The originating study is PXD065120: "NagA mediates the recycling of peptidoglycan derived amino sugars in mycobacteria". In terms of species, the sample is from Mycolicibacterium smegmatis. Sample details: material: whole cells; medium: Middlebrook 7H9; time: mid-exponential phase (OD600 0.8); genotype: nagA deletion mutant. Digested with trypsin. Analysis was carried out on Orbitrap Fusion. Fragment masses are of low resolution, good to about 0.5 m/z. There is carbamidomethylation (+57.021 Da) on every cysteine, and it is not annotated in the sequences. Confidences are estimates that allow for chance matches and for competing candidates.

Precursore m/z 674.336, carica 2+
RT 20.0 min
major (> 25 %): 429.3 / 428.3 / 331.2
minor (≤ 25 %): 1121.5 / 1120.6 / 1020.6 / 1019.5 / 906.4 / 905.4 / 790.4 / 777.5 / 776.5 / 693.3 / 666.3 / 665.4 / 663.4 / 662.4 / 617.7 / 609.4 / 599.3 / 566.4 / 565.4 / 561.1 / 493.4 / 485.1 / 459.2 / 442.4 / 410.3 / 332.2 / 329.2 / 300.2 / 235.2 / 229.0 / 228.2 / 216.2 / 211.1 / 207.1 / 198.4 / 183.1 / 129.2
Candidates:
1. LNTNENPHPPSK: 99%
Mods: none | Explained intensity: 68% | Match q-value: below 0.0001 | Protein: Histidinol-phosphate aminotransferase (hisC, A0QX82) | Location: 34-45 | Taxon: Mycolicibacterium smegmatis | Precursor neutral mass: 1346.657 Da | Order taken from the database: P10-K12
Identified fragments: 428.3 y4, 331.2 y3, 429.3 y4 M+1, 228.2 b2, 662.4 y6, 216.2 y2-H2O, 1120.6 y10, 1019.5 y9, 410.3 y4-H2O, 565.4 y5, 129.2 y1-H2O, 905.4 y8, 663.4 y6 M+1, 211.1 b2-NH3, 329.2 b3, 1020.6 y9 M+1, 776.5 y7, 617.7 y11(2+), 665.4 precursor-H2O(2+)